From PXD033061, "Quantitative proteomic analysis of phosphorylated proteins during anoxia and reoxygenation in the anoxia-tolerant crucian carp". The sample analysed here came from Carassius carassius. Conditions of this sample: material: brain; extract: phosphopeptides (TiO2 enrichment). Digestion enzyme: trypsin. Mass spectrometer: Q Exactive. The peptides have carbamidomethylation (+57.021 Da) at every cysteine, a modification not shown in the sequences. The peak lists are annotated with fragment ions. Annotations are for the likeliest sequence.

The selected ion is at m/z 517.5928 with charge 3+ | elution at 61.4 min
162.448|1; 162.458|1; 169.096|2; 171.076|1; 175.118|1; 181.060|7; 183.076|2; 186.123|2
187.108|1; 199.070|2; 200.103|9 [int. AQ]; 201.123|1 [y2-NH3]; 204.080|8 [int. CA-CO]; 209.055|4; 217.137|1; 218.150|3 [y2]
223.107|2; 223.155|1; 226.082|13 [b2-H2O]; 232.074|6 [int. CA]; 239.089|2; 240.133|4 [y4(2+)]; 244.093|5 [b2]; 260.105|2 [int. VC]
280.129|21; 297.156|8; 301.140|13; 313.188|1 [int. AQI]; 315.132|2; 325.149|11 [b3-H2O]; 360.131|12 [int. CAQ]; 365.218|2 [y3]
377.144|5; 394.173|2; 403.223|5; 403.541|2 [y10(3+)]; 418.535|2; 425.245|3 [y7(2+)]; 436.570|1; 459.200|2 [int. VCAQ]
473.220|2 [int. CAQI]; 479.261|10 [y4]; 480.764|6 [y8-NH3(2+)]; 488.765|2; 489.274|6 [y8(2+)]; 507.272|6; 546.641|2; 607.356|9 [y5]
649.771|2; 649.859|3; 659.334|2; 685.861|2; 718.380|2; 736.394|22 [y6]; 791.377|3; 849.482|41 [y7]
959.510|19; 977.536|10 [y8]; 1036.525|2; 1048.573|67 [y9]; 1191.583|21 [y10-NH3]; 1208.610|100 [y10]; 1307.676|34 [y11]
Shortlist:
  ENVCAQIEKNFAK (very strong, 99%)
Molecular formula: C66H107N19O22S; Matched intensity: 75%; Observed mass: 1549.757 Da; Stretches of unproven order: E1-N2, A12-K13